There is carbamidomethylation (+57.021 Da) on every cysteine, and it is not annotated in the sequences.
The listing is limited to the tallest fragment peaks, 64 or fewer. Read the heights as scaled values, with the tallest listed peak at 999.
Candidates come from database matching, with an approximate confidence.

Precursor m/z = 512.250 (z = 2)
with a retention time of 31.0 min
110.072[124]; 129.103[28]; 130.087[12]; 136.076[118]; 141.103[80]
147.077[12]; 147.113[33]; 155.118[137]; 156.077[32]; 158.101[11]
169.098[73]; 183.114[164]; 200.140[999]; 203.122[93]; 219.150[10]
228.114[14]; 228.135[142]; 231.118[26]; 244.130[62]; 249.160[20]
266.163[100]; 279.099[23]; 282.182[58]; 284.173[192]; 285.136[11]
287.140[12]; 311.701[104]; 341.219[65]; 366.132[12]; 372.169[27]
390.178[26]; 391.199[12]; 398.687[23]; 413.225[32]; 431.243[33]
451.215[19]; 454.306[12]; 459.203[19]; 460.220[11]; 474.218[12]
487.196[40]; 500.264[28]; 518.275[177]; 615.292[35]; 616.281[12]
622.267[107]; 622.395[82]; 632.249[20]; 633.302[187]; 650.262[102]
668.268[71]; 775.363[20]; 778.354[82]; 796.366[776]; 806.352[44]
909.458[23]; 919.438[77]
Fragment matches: 110.072 -> H immonium, 129.103 -> y1-H2O, 130.087 -> y1-NH3, 136.076 -> Y immonium, 147.113 -> y1, 200.140 -> a2, 228.135 -> b2, 266.163 -> y2-H2O, 279.099 -> internal YN(deam), 284.173 -> y2, 285.136 -> internal FH, 366.132 -> internal YN(deam)S, 372.169 -> internal SFH, 391.199 -> b3, 398.687 -> y6^2, 431.243 -> y3, 487.196 -> internal N(deam)SFH, 500.264 -> y4-H2O, 518.275 -> y4, 615.292 -> y5-H2O, 616.281 -> y5-NH3, 633.302 -> y5, 778.354 -> y6-H2O, 796.366 -> y6, 909.458 -> y7
Assignment: NIYN(deam)SFHK (0.99)
Modified residues: deamidation on N4; Share of listed intensity explained: 67%; Cleavages seen: 7 of 7; From protein: Sorting nexin-8 (SNX8, Q9Y5X2); Observed mass: 1022.485 Da; Stretches of unproven order: none

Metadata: Origin (species): Homo sapiens. The digestion used trypsin. Fragmentation mode: HCD.